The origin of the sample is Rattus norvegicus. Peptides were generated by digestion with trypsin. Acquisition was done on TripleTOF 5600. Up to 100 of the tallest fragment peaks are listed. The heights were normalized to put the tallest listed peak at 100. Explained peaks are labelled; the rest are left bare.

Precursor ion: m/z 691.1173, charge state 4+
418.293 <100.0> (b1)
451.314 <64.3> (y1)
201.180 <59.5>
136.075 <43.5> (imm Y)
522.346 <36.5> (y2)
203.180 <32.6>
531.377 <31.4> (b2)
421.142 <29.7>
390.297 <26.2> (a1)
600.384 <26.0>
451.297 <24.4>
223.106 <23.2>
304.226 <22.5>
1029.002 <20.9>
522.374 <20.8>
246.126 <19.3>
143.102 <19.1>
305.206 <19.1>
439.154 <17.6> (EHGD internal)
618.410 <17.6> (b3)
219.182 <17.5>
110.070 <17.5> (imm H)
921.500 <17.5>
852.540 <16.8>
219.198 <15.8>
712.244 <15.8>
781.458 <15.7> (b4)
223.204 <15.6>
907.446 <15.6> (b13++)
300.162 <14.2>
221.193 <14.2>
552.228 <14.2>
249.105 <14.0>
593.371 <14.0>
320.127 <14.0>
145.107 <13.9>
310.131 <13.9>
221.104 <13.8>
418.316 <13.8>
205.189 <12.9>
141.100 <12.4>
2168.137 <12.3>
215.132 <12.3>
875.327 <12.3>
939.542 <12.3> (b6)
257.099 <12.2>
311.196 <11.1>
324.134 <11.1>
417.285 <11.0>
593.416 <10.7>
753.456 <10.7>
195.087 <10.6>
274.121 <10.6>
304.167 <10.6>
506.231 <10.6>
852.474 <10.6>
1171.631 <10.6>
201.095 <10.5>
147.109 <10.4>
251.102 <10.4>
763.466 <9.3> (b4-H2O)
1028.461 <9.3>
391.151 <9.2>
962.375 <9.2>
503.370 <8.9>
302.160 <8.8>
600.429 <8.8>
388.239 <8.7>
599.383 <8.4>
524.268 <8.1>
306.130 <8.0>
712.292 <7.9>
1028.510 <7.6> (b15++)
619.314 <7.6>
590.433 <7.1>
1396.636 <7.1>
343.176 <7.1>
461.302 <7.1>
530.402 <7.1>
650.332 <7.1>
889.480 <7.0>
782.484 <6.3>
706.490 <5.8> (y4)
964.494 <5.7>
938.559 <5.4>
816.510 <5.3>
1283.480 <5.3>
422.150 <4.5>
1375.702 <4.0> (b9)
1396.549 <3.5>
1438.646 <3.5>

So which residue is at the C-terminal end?
Lysine, symbol K.

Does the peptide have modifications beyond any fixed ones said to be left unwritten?
Reportable modification: yes; an iTRAQ 8-plex tag on the N-terminus, carbamidomethylation on C8 and an iTRAQ 8-plex tag on K19.

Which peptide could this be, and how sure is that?
[+304.2054]-LLSYASYC[+57.0215]IEHGDLELAAK[+304.2054]
Probability correct: 0.99
Alternatives: none

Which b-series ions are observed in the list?
b1, b2, b3, b4, b6, b9, b13 and b15.

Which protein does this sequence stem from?
MICOS complex subunit MIC60 (Immt, A0A8I6A9C1), residues 691 to 709.

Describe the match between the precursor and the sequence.
The theoretical value, m/z 691.1227, yields a relative error of -7.8 ppm.